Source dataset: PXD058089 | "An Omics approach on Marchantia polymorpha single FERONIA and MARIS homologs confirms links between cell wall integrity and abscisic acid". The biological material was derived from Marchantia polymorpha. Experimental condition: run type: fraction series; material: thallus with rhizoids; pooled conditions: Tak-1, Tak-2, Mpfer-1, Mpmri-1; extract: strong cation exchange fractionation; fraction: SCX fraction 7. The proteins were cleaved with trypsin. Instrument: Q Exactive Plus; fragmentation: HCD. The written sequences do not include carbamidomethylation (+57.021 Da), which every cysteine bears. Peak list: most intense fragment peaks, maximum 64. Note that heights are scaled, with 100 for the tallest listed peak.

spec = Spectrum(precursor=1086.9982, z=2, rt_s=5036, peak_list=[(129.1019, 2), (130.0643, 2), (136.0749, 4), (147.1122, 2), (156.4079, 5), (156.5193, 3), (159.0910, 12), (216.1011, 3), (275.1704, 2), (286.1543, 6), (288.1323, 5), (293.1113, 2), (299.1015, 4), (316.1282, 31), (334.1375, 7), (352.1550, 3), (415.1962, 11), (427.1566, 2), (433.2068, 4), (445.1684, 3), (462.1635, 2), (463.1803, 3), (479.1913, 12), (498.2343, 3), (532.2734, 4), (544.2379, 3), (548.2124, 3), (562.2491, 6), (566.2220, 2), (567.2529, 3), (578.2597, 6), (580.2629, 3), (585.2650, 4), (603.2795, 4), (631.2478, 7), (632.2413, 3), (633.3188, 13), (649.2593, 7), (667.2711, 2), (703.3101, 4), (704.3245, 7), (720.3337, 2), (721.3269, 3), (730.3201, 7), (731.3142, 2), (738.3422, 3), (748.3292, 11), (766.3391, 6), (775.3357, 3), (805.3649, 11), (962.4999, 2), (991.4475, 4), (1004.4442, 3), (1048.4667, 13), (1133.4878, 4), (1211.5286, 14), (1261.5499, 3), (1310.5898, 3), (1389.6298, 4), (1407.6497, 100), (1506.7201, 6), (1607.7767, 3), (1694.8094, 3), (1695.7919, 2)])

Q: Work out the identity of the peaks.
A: 147.11 y1, 275.17 y2, 532.27 y5, 633.32 y6, 805.36 y8, 991.45 y9, 1048.47 y10, 1211.53 y11, 1310.59 y12, 1407.65 y13, 704.32 y13++, 1506.72 y14, 1607.78 y15, 1694.81 y16, 316.13 b2, 479.19 b3, 566.22 b4, 667.27 b5, 766.34 b6, 129.10 y1-H2O, 731.31 y7-NH3, 1389.63 y13-H2O, 548.21 b4-H2O, 649.26 b5-H2O, 748.33 b6-H2O, 288.13 a2, 738.34 a6, 293.11 int. EY, 136.07 imm Y, 159.09 imm W

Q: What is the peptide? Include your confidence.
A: WEYSTVPVYGWGDTGAEQK - 0.99